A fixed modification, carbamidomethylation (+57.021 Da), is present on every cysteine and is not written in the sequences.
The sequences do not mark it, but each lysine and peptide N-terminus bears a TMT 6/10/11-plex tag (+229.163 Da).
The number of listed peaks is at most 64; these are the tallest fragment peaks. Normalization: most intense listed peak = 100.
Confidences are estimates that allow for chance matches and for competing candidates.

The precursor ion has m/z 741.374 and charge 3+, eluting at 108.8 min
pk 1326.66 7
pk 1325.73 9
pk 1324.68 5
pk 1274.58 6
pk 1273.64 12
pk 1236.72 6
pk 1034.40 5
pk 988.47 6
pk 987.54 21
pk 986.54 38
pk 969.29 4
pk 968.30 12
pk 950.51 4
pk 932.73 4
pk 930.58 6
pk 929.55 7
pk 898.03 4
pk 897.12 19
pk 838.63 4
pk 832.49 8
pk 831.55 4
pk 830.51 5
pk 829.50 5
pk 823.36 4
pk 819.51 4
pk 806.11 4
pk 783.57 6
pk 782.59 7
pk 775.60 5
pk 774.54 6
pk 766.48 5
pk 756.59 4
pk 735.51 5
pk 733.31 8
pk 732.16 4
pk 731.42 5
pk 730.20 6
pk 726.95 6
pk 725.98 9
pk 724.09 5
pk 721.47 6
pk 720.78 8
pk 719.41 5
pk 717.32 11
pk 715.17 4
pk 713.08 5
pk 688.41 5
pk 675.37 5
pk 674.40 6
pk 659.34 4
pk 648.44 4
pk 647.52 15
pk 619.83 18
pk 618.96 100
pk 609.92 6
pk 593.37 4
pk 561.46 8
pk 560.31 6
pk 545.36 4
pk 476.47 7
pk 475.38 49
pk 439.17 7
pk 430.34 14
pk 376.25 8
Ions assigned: 430.34 = y4, 545.36 = y5 +D, 674.40 = y6 +E, 832.49 = y8 +GT, 929.55 = y9 +P, 986.54 = y10 +G, 1273.64 = y13 +ATD, 721.47 = b4, 475.38 = b6++ +LD, 561.46 = b8++ +AT, 1236.72 = b9 +D, 618.96 = b9++, 647.52 = b10++ +G, 897.12 = b15++, 968.30 = b17++ +AA, 987.54 = y10 isotope, 1274.58 = y13 isotope
What it could be: {"RFGMLDATDGPGTEDAALR": "high"}
Mods: only the fixed ones
Molecular formula: C91[13C]4H153N26[15N]O32S
Monoisotopic mass: 2221.1000 Da
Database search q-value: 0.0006
Protein match: Myosin phosphatase Rho-interacting protein (MPRIP, Q6WCQ1)
Residues: 595-613
Observed mass: 2221.100 Da
Stretches of unproven order: R1-M4, L5-D6, A7-T8, G12-T13, L18-R19

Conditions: Species sampled: Homo sapiens. Peptides were produced with trypsin as the protease. Instrument and fragmentation method: Orbitrap Fusion, CID. Fragments were measured at unit resolution, so match them within 0.5 m/z.